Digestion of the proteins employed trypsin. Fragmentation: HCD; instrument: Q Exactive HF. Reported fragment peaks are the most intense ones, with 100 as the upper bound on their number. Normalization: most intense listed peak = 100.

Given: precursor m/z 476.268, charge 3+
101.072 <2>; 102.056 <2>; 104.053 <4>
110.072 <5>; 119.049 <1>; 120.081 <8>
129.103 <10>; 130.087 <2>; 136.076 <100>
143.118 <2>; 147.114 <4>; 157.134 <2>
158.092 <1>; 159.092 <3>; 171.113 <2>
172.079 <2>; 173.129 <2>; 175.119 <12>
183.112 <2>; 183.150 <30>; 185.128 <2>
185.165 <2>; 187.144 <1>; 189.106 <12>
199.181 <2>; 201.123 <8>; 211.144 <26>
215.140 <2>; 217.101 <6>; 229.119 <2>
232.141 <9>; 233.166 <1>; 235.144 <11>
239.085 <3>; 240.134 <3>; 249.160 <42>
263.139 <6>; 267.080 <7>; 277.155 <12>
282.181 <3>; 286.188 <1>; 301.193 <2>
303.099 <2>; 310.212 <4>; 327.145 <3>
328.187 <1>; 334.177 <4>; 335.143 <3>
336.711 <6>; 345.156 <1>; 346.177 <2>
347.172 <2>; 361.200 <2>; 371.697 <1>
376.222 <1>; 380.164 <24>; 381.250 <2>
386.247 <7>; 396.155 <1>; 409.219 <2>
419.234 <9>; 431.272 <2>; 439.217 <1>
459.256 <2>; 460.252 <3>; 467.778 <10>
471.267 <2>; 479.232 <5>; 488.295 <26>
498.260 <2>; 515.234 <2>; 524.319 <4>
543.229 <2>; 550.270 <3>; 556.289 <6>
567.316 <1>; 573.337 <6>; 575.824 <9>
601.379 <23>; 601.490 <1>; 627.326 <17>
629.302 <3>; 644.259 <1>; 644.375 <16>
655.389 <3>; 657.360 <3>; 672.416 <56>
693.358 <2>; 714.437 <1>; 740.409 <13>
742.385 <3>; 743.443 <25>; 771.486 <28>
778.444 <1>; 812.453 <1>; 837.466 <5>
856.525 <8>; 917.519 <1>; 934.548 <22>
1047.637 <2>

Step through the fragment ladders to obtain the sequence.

Precursor record: m/z 476.268 | charge 3+ | neutral mass 1425.782 Da.

y ions, from the C-terminus, starting at water plus a proton (19.018):
y1 175.119: +156.101 = R
y3 431.272: +256.153 = a gap, perhaps K + Q
y4 488.295: +57.023 = G
y5 601.379: +113.084 = L/I
y6 672.416: +71.037 = A
y7 771.486: +99.070 = V
y8 934.548: +163.062 = Y
y9 1047.637: +113.089 = L/I
Last y -> MH+ (whole peptide): 379.15 = a gap, not read here

Take a proton (1.007) as the start and read the b series from the N-terminus:
b2 277.155: +276.148 = a gap, perhaps L/I + Y
b3 380.164: +103.009 = C

Combined: {276.148}CLYVALG{256.153}R. These steps give only the mass of each gap. L stands for leucine or isoleucine, which have the same mass.

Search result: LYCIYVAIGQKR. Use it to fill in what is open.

LY accounts for the 276.148 gap (calc. 276.147).
QK accounts for the 256.153 gap (calc. 256.154).
Total: 1425.780 Da calculated, 1425.782 Da from the precursor.

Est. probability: 99%
Matched peaks: 136.076 [immonium Y], 672.416 [y6], 249.160 [a2], 771.486 [y7], 488.295 [y4], 380.164 [b3], 601.379 [y5], 934.548 [y8], 175.119 [y1], 189.106 [internal CI-CO], 277.155 [b2], 235.144 [internal YV-CO], 467.778 [y8²⁺], 575.824 [y10²⁺], 386.247 [y7²⁺], 267.080 [internal YC], 336.711 [y6²⁺], 217.101 [internal CI], 263.139 [internal YV], 479.232 [internal CIYV], 524.319 [y9²⁺], 334.177 [internal YVA], 239.085 [internal YC-CO], 657.360 [y11²⁺], 655.389 [y6-NH3], 143.118 [internal VA-CO], 157.134 [internal AI-CO], 301.193 [y5²⁺], 431.272 [y3], 1047.637 [y9], 543.229 [internal YCIY], 171.113 [internal VA], 185.128 [internal AI], 471.267 [y4-NH3], 101.072 [immonium Q], 917.519 [y8-NH3], 158.092 [y1-NH3], 286.188 [y2-NH3], 567.316 [y10-NH3²⁺], 376.222 [internal IYV]